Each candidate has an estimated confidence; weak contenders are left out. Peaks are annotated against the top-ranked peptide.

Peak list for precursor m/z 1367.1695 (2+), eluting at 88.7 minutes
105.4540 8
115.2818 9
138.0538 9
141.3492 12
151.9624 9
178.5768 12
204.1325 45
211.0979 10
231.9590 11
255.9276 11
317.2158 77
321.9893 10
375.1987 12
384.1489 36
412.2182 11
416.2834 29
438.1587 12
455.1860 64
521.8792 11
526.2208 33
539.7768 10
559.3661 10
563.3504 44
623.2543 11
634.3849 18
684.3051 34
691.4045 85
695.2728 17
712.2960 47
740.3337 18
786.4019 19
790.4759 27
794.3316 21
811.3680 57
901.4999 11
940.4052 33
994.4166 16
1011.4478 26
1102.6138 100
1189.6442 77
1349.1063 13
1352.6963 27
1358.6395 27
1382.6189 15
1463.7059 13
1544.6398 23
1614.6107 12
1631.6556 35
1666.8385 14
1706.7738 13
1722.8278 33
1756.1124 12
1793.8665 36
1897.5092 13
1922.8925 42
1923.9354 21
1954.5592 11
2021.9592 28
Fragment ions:
- 204.1325: y2 +GK
- 317.2158: y3 +L
- 416.2834: y4 +V
- 563.3504: y5 +F
- 634.3849: y6 +A
- 691.4045: y7 +G
- 790.4759: y8 +V
- 1102.6138: y11 +PSQ
- 1189.6442: y12 +S
- 1352.6963: y13 +Y
- 455.1860: b5
- 526.2208: b6 +A
- 712.2960: b7 +W
- 811.3680: b8 +V
- 940.4052: b9 +E
- 1011.4478: b10 +A
- 901.4999: y9-NH3
- 438.1587: b5-NH3
- 695.2728: b7-NH3
- 794.3316: b8-NH3
- 994.4166: b10-NH3
- 684.3051: a7
- 1358.6395: precursor-NH3++
- 375.1987: VGAF internal
- 384.1489: PNGD internal
- 412.2182: PSQV internal
Rank 1: APNGDAWVEAGGQQYSPSQVGAFVLGK
Probability correct: 99%
PTMs: none
Formula: C122H181N33O39
Mass error: +1.8 ppm
Intensity explained: 66%
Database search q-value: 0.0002
Source protein: Uncharacterized protein (AXG93_1962s1700, A0A176WF98)
Organism: Marchantia polymorpha
Measured neutral mass: 2732.324 Da
Order not fixed by the main ion series: A1-D5, G11-Q14, P17-Q19, G26-K27

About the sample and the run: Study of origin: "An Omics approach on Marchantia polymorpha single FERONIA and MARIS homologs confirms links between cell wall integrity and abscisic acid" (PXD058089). Sample: Marchantia polymorpha. Experimental condition: run type: fraction series; material: thallus with rhizoids; pooled conditions: Tak-1, Tak-2, Mpfer-1, Mpmri-1; extract: strong cation exchange fractionation; fraction: SCX fraction 6. Proteolytic enzyme: trypsin. Fragmentation by HCD; spectra measured on Q Exactive Plus.